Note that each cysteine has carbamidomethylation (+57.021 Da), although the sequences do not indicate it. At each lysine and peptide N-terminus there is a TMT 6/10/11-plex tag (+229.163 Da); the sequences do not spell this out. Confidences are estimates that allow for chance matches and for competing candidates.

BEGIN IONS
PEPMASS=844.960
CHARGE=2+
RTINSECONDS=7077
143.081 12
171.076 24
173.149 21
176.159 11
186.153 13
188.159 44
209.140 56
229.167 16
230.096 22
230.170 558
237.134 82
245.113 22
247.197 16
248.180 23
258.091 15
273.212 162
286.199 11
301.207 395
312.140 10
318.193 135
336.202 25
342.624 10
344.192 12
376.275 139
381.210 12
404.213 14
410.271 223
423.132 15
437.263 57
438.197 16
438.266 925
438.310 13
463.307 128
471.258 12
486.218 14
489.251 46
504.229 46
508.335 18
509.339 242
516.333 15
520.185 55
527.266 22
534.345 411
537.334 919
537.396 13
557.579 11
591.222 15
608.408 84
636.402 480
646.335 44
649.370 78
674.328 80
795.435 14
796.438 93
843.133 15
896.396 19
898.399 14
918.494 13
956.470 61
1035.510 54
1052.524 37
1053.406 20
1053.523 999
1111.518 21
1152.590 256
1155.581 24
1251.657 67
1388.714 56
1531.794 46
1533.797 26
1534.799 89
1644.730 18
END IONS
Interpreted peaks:
1053.523  y7
438.266  b2
537.334  b3
230.170  tag ion
636.402  b4
534.345  y3
301.207  b1
1152.590  y8
509.339  a3
410.271  a2
273.212  a1
376.275  y1
463.307  y2
796.438  y5
608.408  a4
237.134  internal HV
649.370  y4
1251.657  y9
956.470  y6
209.140  internal HV-CO
1388.714  y10
520.185  internal PCFD
1035.510  y7-H2O
504.229  internal VPCF
336.202  internal HVV
1155.581  b8
527.266  y7(2+)
230.096  internal PC-CO
516.333  y3-H2O
591.222  internal PCFDA
423.132  internal CFD
258.091  internal PC
Interpretation: AHVVPCFDASK 99%
Modified residues: only the fixed ones; Elemental formula: C70[13C]8H123N17[15N]2O20S; Protein: Filamin-A (FLNA, P21333); Location: 1152-1162; Organism: Homo sapiens; Residues whose order the peaks leave open: none

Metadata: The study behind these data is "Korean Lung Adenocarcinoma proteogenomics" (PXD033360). The sample under study is from Homo sapiens. Experimental condition: material: lung tissue; clinical group: never-smoker lung adenocarcinoma without EGFR or ALK alteration; extract: tryptic peptides, high-pH reversed-phase fraction, global proteome; fraction: 7. The peptides result from digestion with trypsin. The peptide ions were fragmented by HCD; the mass spectrometer was Q Exactive.